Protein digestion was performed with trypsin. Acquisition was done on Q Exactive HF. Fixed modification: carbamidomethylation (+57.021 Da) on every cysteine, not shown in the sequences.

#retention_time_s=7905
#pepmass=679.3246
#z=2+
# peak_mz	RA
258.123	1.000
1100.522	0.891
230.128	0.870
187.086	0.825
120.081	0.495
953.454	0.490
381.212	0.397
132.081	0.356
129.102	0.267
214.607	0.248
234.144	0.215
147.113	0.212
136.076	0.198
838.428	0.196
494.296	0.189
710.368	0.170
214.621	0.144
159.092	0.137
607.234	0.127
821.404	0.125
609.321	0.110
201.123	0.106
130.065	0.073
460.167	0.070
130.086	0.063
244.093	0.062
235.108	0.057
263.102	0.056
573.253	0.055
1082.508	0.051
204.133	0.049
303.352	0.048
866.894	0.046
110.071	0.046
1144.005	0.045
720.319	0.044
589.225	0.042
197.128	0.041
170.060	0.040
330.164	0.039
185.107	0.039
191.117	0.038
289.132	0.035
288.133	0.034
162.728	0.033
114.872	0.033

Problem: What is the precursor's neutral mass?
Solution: The neutral mass is 1356.635 Da, from (m/z − 1.00728) × 2.

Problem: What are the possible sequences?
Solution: AWFDQTDIFSK
P(correct): 99%

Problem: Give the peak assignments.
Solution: b2 = 258.123 | y9 = 1100.522 | a2 = 230.128 | imm(F) = 120.081 | y8 = 953.454 | y3 = 381.212 | y1-H2O = 129.102 | y2 = 234.144 | y1 = 147.113 | y7 = 838.428 | y4 = 494.296 | y6 = 710.368 | imm(W) = 159.092 | y7-NH3 = 821.404 | y5 = 609.321 | internal DQTD = 460.167 | y1-NH3 = 130.086 | internal DQ = 244.093 | internal FS = 235.108 | internal FD = 263.102 | y9-H2O = 1082.508 | internal TDI = 330.164

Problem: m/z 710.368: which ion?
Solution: The ion observed at m/z 710.368 is y6. It represents the last 6 residues (TDIFSK), charge 1+.